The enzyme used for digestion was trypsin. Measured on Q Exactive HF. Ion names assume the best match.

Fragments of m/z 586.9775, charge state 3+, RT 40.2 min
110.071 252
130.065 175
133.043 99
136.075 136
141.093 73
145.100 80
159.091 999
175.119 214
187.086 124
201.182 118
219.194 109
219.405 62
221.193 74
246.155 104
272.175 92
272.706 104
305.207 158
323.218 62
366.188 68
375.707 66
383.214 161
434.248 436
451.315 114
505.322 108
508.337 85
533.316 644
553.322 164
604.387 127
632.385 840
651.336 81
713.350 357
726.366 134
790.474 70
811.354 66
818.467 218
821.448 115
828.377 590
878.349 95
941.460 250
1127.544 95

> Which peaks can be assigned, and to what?
y1 +R 175.119
y2 +A 246.155
y3 +H 383.214
y5 +GI 553.322
y6 +C[+57.0215] 713.350
y7 +D 828.377
y8 +I 941.460
y9 +W 1127.544
b1 +[+304.2054]-E 434.248
b2 +V 533.316
b3 +V 632.385
b4 +W 818.467
y3-NH3 366.188
y7-NH3 811.354
a2 505.322
a3 604.387
a4 790.474
imm. H 110.071
imm. C(cam) 133.043
imm. W 159.091

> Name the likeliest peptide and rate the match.
[+304.2054]-EVVWIDC[+57.0215]GIHAR - 99%

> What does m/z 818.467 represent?
The peak at m/z 818.467 belongs to b4, i.e. the first 4 residues (EVVW), charge 1+.